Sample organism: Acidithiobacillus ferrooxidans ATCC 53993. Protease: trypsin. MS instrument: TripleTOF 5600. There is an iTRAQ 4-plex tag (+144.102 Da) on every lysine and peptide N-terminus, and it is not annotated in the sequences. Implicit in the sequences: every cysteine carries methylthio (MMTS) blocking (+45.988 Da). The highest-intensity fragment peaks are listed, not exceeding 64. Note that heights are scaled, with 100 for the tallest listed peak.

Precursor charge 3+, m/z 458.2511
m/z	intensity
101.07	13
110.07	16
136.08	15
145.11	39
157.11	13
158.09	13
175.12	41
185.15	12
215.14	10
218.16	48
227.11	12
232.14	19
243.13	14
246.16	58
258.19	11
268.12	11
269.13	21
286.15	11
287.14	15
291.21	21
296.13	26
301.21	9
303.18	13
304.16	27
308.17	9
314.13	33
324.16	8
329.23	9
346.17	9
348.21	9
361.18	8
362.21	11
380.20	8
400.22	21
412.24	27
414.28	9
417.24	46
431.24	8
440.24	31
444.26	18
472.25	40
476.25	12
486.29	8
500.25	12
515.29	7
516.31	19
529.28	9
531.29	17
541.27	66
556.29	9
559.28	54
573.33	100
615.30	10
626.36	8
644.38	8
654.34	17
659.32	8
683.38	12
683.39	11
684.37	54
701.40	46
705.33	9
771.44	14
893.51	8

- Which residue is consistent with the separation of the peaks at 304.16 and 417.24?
  Measured gap 113.08 versus residue mass 113.08: a match to leucine or isoleucine (L/I).

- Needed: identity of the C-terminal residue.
  Residue: arginine (R).

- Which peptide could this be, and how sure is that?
  - TPESLQGVLER [99%]

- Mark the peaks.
  imm. Q 101.07
intact tag 145.11
y1-17 158.09
y1 175.12
internal LE-28 215.14
a1 218.16
internal LE 243.13
b1 246.16
y2-18 286.15
y2-17 287.14
y2 304.16
internal PES 314.13
y3-17 400.22
y3 417.24
a3 444.26
b3 472.25
y4 516.31
a4 531.29
b4-18 541.27
b4 559.28
y5 573.33
y6-18 683.38
y6-17 684.37
y6 701.40